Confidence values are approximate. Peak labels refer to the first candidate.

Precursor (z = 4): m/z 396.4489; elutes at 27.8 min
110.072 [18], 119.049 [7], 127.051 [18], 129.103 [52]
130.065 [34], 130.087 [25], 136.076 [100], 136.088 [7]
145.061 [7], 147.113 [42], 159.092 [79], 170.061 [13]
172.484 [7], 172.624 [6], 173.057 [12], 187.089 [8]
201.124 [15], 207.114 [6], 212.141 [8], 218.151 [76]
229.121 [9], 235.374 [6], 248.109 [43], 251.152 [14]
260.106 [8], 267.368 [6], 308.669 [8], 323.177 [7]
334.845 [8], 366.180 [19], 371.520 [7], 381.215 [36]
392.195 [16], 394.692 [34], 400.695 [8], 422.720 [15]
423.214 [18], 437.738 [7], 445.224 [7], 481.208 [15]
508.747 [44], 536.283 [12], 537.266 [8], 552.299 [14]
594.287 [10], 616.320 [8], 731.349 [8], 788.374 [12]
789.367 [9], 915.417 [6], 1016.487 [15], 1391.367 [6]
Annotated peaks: 147.113: y1 | 218.151: y2 | 381.215: y3 | 173.057: b2 | 536.283: b5 | 788.374: b7 | 394.692: b7++ | 1016.487: b9 | 508.747: b9++ | 129.103: y1-H2O | 130.087: y1-NH3 | 201.124: y2-NH3 | 145.061: a2 | 392.195: parent-NH3++++ | 229.121: internal DI | 251.152: internal IH | 366.180: internal DIH | 481.208: internal HDLD | 110.072: imm. H | 136.076: imm. Y | 159.092: imm. W
First choice: GDIHIHDLDWYAK (secure)
Modifications: none
Elemental formula: C73H103N19O21
Calculated mass: 1581.7576 Da
Backbone bonds with an ion: 7 of 12

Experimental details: The sample was taken from Desulfofundulus sp. TPOSR. The sample: strain: TPOSR (DSM 110707); genome: GCF_011393055.1; material: cells; treatment: lactate (20 mM) as electron donor; time: mid-exponential phase. Proteins were proteolysed with trypsin. Spectra from Orbitrap Exploris 480, fragmentation method HCD.